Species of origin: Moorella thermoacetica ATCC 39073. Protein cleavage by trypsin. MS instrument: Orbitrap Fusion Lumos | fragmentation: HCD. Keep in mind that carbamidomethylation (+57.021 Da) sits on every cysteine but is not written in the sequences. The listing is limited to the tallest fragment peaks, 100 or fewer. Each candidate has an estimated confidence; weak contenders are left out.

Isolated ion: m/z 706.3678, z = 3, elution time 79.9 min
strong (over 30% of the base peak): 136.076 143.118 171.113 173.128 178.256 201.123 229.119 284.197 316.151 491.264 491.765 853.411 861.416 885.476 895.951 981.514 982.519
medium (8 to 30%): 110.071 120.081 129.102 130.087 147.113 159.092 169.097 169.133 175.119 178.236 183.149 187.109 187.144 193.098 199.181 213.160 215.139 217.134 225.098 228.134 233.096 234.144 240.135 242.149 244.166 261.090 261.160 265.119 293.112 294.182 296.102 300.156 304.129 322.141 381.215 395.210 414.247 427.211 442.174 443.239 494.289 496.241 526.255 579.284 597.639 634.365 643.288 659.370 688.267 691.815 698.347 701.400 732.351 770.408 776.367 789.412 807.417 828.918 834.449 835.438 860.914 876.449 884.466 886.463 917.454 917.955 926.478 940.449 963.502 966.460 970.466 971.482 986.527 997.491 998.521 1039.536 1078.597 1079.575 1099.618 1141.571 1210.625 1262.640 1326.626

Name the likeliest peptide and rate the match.
GILIGISHGETVSPLM(ox)DSFK
P(correct): 0.99

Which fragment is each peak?
110.071 = immonium H, 120.081 = immonium F, 129.102 = y1-H2O, 130.087 = y1-NH3, 143.118 = a2, 147.113 = y1, 171.113 = b2, 284.197 = b3, 294.182 = y2, 322.141 = y5(2+), 381.215 = y3, 395.210 = y7-CH4SO(2+), 427.211 = y7(2+), 496.241 = y4, 732.351 = y13(2+), 789.412 = y7-CH4SO, 828.918 = y16-CH4SO(2+), 853.411 = y7, 860.914 = y16(2+), 876.449 = y8-CH4SO, 917.454 = y17(2+), 917.955 = y17(2+) 13C, 940.449 = y8, 1078.597 = b11, 1326.626 = y12
Looks chimeric with: SLDLPPEMLPAAR (2+), giving 175.119 = y1, 201.123 = b2, 316.151 = b3, 414.247 = y4, 884.466 = y8, 981.514 = y9